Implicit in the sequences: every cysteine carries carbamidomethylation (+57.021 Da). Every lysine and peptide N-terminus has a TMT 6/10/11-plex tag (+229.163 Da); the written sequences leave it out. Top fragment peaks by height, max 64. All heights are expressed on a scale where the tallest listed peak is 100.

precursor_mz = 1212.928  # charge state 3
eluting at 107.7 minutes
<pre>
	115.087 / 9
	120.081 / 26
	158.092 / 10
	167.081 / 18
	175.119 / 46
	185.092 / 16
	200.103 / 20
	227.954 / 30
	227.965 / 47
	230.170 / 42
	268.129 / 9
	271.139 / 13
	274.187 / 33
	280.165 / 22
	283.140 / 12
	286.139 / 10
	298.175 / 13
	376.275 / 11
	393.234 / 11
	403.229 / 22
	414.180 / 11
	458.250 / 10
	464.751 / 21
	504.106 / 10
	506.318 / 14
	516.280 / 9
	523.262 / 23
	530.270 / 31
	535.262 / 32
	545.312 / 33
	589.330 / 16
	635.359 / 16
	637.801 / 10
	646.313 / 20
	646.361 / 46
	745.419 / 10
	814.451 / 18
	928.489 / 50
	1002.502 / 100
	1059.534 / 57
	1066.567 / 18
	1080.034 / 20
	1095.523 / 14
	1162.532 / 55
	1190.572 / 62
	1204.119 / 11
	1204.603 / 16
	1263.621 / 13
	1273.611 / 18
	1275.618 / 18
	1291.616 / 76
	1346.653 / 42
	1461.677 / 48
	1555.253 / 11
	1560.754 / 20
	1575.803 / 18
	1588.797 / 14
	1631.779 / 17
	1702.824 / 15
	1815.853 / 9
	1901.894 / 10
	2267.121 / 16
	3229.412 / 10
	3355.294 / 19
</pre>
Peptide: LSDTPANMMTPSIFAQAAVDALCPCGVSVEVR (secure, 99%)
Calculated mass: 3635.7659 Da
Cleavages seen: 21 of 31
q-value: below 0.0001
Protein's organism: Drosophila melanogaster
Residues the ladder does not order: L1-D3, P5-A6, P11-I13, F14-Q16, P24-C25, G26-V27, S28-V29
Explained peaks: 175.119 = y1 | 274.187 = y2 | 403.229 = y3 | 589.330 = y5 | 745.419 = y7 | 1002.502 = y9 | 1162.532 = y10 | 1275.618 = y11 | 1346.653 = y12 | 1461.677 = y13 | 1560.754 = y14 | 1631.779 = y15 | 1702.824 = y16 | 545.312 = b3 | 646.361 = b4 | 814.451 = b6 | 928.489 = b7 | 1059.534 = b8 | 1190.572 = b9 | 1291.616 = b10 | 1588.797 = b13 | 158.092 = y1-NH3 | 1273.611 = b10-H2O | 1263.621 = a10 | 167.081 = internal PS-H2O | 185.092 = internal PS | 200.103 = internal AQ | 268.129 = internal TPS-H2O | 271.139 = internal AQA | 280.165 = internal PSI-H2O | 283.140 = internal PAN | 286.139 = internal TPS | 298.175 = internal PSI | 414.180 = internal PANM | 516.280 = internal PSIFA | 120.081 = Imm-F | 230.170 = tag ion

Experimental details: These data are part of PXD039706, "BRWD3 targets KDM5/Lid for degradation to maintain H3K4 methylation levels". Sampled organism(s): Drosophila melanogaster. Experimental condition: material: embryos; time: 18-24 h after egg laying; extract: anti-HA immunoprecipitation; mixed conditions: BRWD3-HA IP and Oregon-R control IP, 3 replicates each. The proteins had been digested by trypsin. Instrument used: Orbitrap Fusion. Fragmentation used: HCD.